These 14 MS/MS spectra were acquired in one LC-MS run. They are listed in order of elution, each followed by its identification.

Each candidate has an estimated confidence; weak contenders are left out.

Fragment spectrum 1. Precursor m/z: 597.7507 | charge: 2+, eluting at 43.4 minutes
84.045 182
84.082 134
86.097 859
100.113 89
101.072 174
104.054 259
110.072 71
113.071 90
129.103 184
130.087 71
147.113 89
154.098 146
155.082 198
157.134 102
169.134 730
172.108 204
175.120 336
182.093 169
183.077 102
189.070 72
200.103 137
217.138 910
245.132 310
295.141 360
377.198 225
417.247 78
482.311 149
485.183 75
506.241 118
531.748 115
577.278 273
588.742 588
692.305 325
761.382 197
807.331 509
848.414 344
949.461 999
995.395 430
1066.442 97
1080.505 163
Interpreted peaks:
m/z 175.120: y1 +R
m/z 377.198: y3 +AM
m/z 506.241: y4 +E
m/z 577.278: y5 +A
m/z 692.305: y6 +D
m/z 807.331: y7 +D
m/z 995.395: y9 +GM
m/z 1066.442: y10 +A
m/z 200.103: b2 +QA
m/z 182.093: b2-18
m/z 183.077: b2-17
m/z 485.183: b5-18
m/z 101.072: a1
m/z 172.108: a2
m/z 588.742: precursor-18^2+
m/z 84.045: imm. E-18
m/z 104.054: imm. M
Peptide: QAGMDDAEAMR [99%]
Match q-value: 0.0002

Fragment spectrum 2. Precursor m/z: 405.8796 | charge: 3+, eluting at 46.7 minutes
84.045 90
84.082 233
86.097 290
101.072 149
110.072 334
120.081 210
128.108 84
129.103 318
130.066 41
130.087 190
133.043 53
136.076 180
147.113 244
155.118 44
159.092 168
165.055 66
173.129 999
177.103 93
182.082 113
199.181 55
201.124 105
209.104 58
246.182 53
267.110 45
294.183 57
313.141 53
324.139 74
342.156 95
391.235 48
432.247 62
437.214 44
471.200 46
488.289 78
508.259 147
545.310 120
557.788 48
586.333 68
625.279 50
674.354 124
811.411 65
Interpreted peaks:
m/z 147.113: y1 +K
m/z 294.183: y2 +F
m/z 391.235: y3 +P
m/z 488.289: y4 +P
m/z 545.310: y5 +G
m/z 674.354: y6 +E
m/z 811.411: y7 +H
m/z 508.259: y9^2+ +GF
m/z 557.788: y10^2+ +V
m/z 201.124: b2 +TV
m/z 129.103: y1-18
m/z 130.087: y1-17
m/z 173.129: a2
m/z 267.110: internal HE
m/z 342.156: internal GFH
m/z 471.200: internal GFHE
m/z 84.045: imm. E-18
m/z 84.082: imm. K-17
m/z 110.072: imm. H
m/z 120.081: imm. F
Peptide: TVGFHEGPPFK [99%]
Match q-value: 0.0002

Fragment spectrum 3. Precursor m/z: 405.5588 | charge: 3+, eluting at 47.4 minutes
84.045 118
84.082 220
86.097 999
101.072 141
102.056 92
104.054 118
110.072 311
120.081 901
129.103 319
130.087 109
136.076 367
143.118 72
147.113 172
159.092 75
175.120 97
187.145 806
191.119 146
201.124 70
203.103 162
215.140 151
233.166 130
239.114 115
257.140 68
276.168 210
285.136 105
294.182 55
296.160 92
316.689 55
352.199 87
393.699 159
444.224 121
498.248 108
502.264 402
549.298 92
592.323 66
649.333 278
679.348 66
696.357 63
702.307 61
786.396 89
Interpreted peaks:
m/z 175.120: y1 +R
m/z 276.168: y2 +T
m/z 502.264: y4 +PE
m/z 649.333: y5 +F
m/z 786.396: y6 +H
m/z 393.699: y6^2+
m/z 444.224: y7^2+ +T
m/z 215.140: b2 +TL
m/z 187.145: a2
m/z 239.114: internal TH
m/z 257.140: internal HF-28
m/z 285.136: internal HF
m/z 352.199: internal ITH
m/z 84.045: imm. E-18
m/z 86.097: imm. L/I
m/z 102.056: imm. E
m/z 110.072: imm. H
m/z 120.081: imm. F
Peptide: TLITHFPETR [99%]
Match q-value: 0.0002

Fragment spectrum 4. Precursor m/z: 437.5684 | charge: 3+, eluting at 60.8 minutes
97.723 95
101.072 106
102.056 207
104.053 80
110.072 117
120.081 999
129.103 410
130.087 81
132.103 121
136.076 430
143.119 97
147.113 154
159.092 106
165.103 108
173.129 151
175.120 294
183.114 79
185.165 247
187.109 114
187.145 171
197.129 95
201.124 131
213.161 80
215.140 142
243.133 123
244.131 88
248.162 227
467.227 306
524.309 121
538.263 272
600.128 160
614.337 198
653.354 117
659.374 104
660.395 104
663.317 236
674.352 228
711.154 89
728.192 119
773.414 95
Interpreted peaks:
m/z 175.120: y1 +R
m/z 467.227: y3 +YE
m/z 538.263: y4 +A
m/z 674.352: b6
m/z 773.414: b7 +V
m/z 102.056: imm. E
m/z 120.081: imm. F
m/z 136.076: imm. Y
Peptide: KPFSVDVAYER [90%]
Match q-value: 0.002

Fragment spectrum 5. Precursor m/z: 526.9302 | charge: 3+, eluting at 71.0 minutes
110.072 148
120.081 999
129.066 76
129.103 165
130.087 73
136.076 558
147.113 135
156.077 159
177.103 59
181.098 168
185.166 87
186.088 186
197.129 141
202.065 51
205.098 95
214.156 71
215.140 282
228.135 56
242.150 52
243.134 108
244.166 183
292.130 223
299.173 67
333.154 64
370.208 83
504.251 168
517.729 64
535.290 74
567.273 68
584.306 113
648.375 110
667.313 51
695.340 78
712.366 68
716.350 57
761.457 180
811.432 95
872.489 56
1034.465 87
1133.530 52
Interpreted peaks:
m/z 147.113: y1 +K
m/z 504.251: y4 +PME
m/z 667.313: y5 +Y
m/z 1034.465: y8 +TEH
m/z 517.729: y8^2+
m/z 1133.530: y9 +V
m/z 567.273: y9^2+
m/z 716.350: y12^2+ +GQI
m/z 205.098: b2 +FG
m/z 333.154: b3 +Q
m/z 129.103: y1-18
m/z 130.087: y1-17
m/z 177.103: a2
m/z 186.088: internal GQ
m/z 214.156: internal QI-28
m/z 242.150: internal QI
m/z 299.173: internal GQI
m/z 110.072: imm. H
m/z 120.081: imm. F
m/z 136.076: imm. Y
Peptide: FGQIVTEHYPMEK [99%]
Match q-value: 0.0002

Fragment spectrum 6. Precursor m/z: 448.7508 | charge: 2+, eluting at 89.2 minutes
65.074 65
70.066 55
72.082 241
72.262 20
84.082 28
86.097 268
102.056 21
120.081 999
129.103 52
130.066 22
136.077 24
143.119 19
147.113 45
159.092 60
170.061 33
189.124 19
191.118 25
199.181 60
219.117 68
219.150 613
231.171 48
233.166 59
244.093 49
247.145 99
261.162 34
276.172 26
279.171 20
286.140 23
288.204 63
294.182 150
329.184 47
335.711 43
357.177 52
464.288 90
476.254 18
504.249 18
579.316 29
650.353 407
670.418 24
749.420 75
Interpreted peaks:
m/z 147.113: y1 +K
m/z 294.182: y2 +F
m/z 464.288: y4 +GL
m/z 579.316: y5 +D
m/z 650.353: y6 +A
m/z 749.420: y7 +V
m/z 247.145: b2 +FV
m/z 129.103: y1-18
m/z 276.172: y2-18
m/z 219.150: a2
m/z 233.166: internal LF-28
m/z 244.093: internal ADG
m/z 261.162: internal LF
m/z 286.140: internal VAD
m/z 357.177: internal ADGL
m/z 72.082: imm. V
m/z 84.082: imm. K-17
m/z 86.097: imm. L/I
m/z 120.081: imm. F
Peptide: FVADGLFK [99%]
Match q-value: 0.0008

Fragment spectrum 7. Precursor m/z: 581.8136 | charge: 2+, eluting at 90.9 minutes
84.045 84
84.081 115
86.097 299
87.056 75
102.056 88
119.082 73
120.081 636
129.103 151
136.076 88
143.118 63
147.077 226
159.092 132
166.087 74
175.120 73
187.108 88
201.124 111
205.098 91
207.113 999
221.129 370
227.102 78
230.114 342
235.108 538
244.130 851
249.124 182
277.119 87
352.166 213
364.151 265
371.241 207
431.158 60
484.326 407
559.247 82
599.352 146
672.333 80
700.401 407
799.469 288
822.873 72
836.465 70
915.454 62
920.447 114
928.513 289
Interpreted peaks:
m/z 175.120: y1 +R
m/z 371.241: y3 +PV
m/z 484.326: y4 +L
m/z 599.352: y5 +D
m/z 700.401: y6 +T
m/z 799.469: y7 +V
m/z 928.513: y8 +E
m/z 235.108: b2 +SF
m/z 364.151: b3 +E
m/z 207.113: a2
m/z 201.124: internal VT
m/z 249.124: internal FE-28
m/z 277.119: internal FE
m/z 84.045: imm. E-18
m/z 86.097: imm. L/I
m/z 102.056: imm. E
m/z 120.081: imm. F
Peptide: SFEVTDLPVR [99%]
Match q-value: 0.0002

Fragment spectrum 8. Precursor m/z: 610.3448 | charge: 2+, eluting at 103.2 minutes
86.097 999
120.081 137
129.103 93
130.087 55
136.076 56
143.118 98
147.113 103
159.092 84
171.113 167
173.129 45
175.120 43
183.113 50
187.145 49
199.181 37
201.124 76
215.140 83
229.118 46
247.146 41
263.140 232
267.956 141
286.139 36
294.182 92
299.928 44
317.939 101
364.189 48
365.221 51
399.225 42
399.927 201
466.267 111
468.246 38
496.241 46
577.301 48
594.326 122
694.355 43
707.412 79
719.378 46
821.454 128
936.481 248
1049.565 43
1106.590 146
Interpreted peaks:
m/z 147.113: y1 +K
m/z 294.182: y2 +F
m/z 365.221: y3 +A
m/z 466.267: y4 +T
m/z 594.326: y5 +Q
m/z 707.412: y6 +L
m/z 821.454: y7 +N
m/z 936.481: y8 +D
m/z 1049.565: y9 +L
m/z 1106.590: y10 +G
m/z 171.113: b2 +LG
m/z 399.225: b4 +LD
m/z 129.103: y1-18
m/z 130.087: y1-17
m/z 577.301: y5-17
m/z 496.241: b5-17
m/z 143.118: a2
m/z 201.124: internal LD-28
m/z 229.118: internal LD
m/z 286.139: internal GLD
m/z 86.097: imm. L/I
m/z 120.081: imm. F
Peptide: LGLDNLQTAFK [99%]
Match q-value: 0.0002

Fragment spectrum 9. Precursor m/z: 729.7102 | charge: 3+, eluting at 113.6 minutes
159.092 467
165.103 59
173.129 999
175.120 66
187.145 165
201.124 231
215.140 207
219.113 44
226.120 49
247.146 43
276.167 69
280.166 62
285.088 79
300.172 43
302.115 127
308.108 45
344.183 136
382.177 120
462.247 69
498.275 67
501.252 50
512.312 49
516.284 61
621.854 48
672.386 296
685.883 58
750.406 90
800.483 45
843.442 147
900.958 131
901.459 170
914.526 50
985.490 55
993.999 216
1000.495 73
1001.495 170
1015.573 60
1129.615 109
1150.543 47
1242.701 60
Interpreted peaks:
m/z 175.120: y1 +R
m/z 276.167: y2 +T
m/z 462.247: y3 +W
m/z 672.386: y5 +PI
m/z 800.483: y6 +K
m/z 914.526: y7 +N
m/z 1015.573: y8 +T
m/z 1129.615: y9 +N
m/z 1242.701: y10 +L
m/z 621.854: y10^2+
m/z 685.883: y11^2+ +Q
m/z 750.406: y12^2+ +E
m/z 843.442: y13^2+ +W
m/z 900.958: y14^2+ +D
m/z 993.999: y15^2+ +W
m/z 201.124: b2 +TV
m/z 985.490: y15-17^2+
m/z 173.129: a2
m/z 300.172: internal IW
m/z 302.115: internal WD
m/z 498.275: internal PIWT
m/z 159.092: imm. W
m/z 901.459: y14^2+ isotope
Peptide: TVWDWEQLNTNKPIWTR [99%]
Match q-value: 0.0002

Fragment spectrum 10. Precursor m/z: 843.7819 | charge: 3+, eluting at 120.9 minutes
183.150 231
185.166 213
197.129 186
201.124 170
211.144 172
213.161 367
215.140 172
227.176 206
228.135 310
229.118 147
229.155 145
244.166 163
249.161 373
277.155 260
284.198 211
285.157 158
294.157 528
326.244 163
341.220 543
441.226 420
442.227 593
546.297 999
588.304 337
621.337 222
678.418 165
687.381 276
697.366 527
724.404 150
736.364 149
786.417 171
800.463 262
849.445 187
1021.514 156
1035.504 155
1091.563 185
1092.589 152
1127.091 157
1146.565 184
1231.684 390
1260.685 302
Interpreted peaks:
m/z 621.337: y5
m/z 736.364: y6 +D
m/z 849.445: y7 +L
m/z 1091.563: y9 +EI
m/z 546.297: y9^2+
m/z 1127.091: y20^2+
m/z 277.155: b2 +YI
m/z 442.227: b8^2+
m/z 249.161: a2
Peptide: YIVNGAHQADKLQEILDGFIER [90%]
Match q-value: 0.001

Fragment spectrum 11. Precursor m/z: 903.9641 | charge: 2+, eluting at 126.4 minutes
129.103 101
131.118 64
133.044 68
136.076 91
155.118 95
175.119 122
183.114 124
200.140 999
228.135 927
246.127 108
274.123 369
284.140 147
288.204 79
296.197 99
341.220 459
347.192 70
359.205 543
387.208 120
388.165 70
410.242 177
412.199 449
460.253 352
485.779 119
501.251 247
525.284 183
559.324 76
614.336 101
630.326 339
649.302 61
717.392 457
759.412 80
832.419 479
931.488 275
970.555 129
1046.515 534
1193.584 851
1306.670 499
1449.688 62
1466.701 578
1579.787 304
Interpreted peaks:
m/z 175.119: y1 +R
m/z 359.205: y3 +PS
m/z 460.253: y4 +T
m/z 559.324: y5 +V
m/z 717.392: y7 +GT
m/z 832.419: y8 +D
m/z 931.488: y9 +V
m/z 1046.515: y10 +D
m/z 1193.584: y11 +F
m/z 1306.670: y12 +L
m/z 1466.701: y13 +C(+57.02)
m/z 1579.787: y14 +L
m/z 228.135: b2 +NI
m/z 341.220: b3 +L
m/z 501.251: b4 +C(+57.02)
m/z 614.336: b5 +L
m/z 200.140: a2
m/z 246.127: internal LC(+57.02)-28
m/z 274.123: internal LC(+57.02)
m/z 387.208: internal ILC(+57.02)
m/z 133.044: imm. C(cam)
Peptide: NILC(+57.02)LFDVDGTVTPSR [99%]
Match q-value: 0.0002

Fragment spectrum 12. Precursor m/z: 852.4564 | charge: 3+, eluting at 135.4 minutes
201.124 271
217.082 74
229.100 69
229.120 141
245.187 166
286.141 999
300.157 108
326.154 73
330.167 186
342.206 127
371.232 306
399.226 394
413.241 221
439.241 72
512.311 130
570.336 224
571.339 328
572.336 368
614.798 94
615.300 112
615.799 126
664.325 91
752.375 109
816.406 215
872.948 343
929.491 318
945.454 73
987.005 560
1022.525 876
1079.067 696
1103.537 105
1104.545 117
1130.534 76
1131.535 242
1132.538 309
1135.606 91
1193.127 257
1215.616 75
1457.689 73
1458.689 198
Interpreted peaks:
m/z 752.375: y13^2+
m/z 816.406: y14^2+ +Q
m/z 872.948: y15^2+ +I
m/z 929.491: y16^2+ +I
m/z 987.005: y17^2+ +D
m/z 1022.525: y18^2+ +A
m/z 1079.067: y19^2+ +L
m/z 1135.606: y20^2+ +I
m/z 1193.127: y21^2+ +D
m/z 286.141: b3 +AVD
m/z 399.226: b4 +I
m/z 512.311: b5 +L
m/z 371.232: a4
m/z 201.124: internal DI-28
m/z 229.120: internal DI
m/z 300.157: internal LAD
m/z 342.206: internal DIL
m/z 413.241: internal DILA
Peptide: AVDILADIIQNSTLGEAEIERER [90%]
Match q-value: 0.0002

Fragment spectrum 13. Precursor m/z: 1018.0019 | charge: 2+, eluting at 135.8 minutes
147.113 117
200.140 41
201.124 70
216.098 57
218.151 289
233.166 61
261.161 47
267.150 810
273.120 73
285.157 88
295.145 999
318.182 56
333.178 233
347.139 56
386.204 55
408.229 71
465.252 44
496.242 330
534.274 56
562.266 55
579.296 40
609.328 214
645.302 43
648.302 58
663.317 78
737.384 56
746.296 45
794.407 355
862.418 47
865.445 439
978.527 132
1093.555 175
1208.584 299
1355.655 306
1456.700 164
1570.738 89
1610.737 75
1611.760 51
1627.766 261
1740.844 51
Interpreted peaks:
m/z 147.113: y1 +K
m/z 218.151: y2 +A
m/z 333.178: y3 +D
m/z 496.242: y4 +Y
m/z 609.328: y5 +I
m/z 737.384: y6 +Q
m/z 794.407: y7 +G
m/z 865.445: y8 +A
m/z 978.527: y9 +I
m/z 1093.555: y10 +D
m/z 1208.584: y11 +D
m/z 1355.655: y12 +F
m/z 1456.700: y13 +T
m/z 1570.738: y14 +N
m/z 1627.766: y15 +G
m/z 1740.844: y16 +I
m/z 295.145: b2 +FF
m/z 408.229: b3 +I
m/z 465.252: b4 +G
m/z 579.296: b5 +N
m/z 200.140: y2-18
m/z 201.124: y2-17
m/z 1610.737: y15-17
m/z 862.418: y16-17^2+
m/z 562.266: b5-17
m/z 663.317: b6-17
m/z 267.150: a2
m/z 216.098: internal NT
m/z 233.166: internal FI-28
m/z 261.161: internal FI
m/z 273.120: internal GNT
m/z 285.157: internal IGN
m/z 318.182: internal FIG
m/z 386.204: internal IGNT
Peptide: FFIGNTFDDIAGQIYDAK [99%]
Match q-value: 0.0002

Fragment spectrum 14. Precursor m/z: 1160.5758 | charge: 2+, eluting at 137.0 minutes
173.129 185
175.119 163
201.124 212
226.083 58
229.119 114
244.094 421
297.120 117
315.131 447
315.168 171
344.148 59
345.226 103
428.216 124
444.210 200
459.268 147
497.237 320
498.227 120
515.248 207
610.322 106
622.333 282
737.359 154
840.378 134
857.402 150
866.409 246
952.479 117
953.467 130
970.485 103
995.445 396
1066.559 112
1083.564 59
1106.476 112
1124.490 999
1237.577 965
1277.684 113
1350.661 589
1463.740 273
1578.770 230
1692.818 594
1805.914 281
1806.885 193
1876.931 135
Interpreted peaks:
m/z 175.119: y1 +R
m/z 345.226: y3 +GL
m/z 459.268: y4 +N
m/z 622.333: y5 +Y
m/z 737.359: y6 +D
m/z 866.409: y7 +E
m/z 995.445: y8 +E
m/z 1124.490: y9 +E
m/z 1237.577: y10 +I
m/z 1350.661: y11 +L
m/z 1463.740: y12 +L
m/z 1578.770: y13 +D
m/z 1692.818: y14 +N
m/z 1876.931: y16 +AL
m/z 201.124: b2 +SI
m/z 315.168: b3 +N
m/z 444.210: b4 +E
m/z 515.248: b5 +A
m/z 857.402: b8 +LND
m/z 970.485: b9 +L
m/z 1083.564: b10 +L
m/z 1106.476: y9-18
m/z 497.237: b5-18
m/z 610.322: b6-18
m/z 840.378: b8-17
m/z 952.479: b9-18
m/z 953.467: b9-17
m/z 173.129: a2
m/z 226.083: internal NE-18
m/z 229.119: internal DL
m/z 244.094: internal NE
m/z 297.120: internal NEA-18
m/z 315.131: internal NEA
m/z 428.216: internal INEA
Peptide: SINEALNDLLIEEEDYNGLR [99%]
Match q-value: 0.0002

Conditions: Organism(s): Nematostella vectensis. The study asks how abiotic stress affects venom (toxin) production in the sea anemone Nematostella vectensis from populations along a latitudinal cline. For proteomics, female polyps from a Massachusetts and a North Carolina population were exposed to a combined stress (heat, salinity, UV) or kept at control conditions, and their proteomes were compared by label-free quantification, with control and stress samples run in pairs and technical triplicates. Conditions of this sample: material: whole polyps (3 females pooled); strain: North Carolina population; treatment: control (20 °C, normal conditions). Enzyme used for proteolysis: trypsin. The fragmentation method was HCD, and the measurements were made on Q Exactive.